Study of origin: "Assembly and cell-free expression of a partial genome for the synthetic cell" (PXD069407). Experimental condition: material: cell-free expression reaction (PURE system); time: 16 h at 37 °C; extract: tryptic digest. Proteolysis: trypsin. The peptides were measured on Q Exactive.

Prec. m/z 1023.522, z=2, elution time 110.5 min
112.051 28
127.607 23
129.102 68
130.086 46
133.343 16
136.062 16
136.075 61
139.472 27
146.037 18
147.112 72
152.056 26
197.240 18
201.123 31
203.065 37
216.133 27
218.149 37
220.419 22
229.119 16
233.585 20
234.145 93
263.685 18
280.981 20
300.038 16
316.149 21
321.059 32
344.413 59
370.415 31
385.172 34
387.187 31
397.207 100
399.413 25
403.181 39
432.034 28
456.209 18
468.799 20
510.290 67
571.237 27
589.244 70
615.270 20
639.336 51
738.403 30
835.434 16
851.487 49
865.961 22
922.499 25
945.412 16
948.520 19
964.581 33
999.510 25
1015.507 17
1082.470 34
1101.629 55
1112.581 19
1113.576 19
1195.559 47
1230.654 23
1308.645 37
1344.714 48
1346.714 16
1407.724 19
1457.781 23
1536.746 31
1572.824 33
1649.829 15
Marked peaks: [(129.102, "y1-H2O"), (130.086, "y1-NH3"), (136.075, "imm. Y"), (147.112, "y1"), (201.123, "internal-LS"), (203.065, "b2"), (216.133, "y2-H2O"), (229.119, "internal-DL"), (234.145, "y2"), (316.149, "b3"), (385.172, "b4-H2O"), (387.187, "internal-DLSA"), (397.207, "y3"), (403.181, "b4"), (456.209, "b5-H2O"), (510.290, "y4"), (571.237, "b6-H2O"), (589.244, "b6"), (639.336, "y5"), (738.403, "y6"), (851.487, "y7"), (865.961, "y15++"), (922.499, "y16++"), (945.412, "b9"), (964.581, "y8"), (1082.470, "b10"), (1101.629, "y9"), (1195.559, "b11"), (1230.654, "y10"), (1308.645, "b12"), (1344.714, "y11"), (1407.724, "b13"), (1457.781, "y12"), (1536.746, "b14"), (1572.824, "y13"), (1649.829, "b15")]
Call: SDLSADINEHLIVELYSK, 0.99
Mods: none; Chemical formula: C90H144N22O32; Share of listed intensity explained: 69%; Cleavages seen: 16 of 17; Neutral mass: 2045.029 Da; Residues the ladder does not order: S1-D2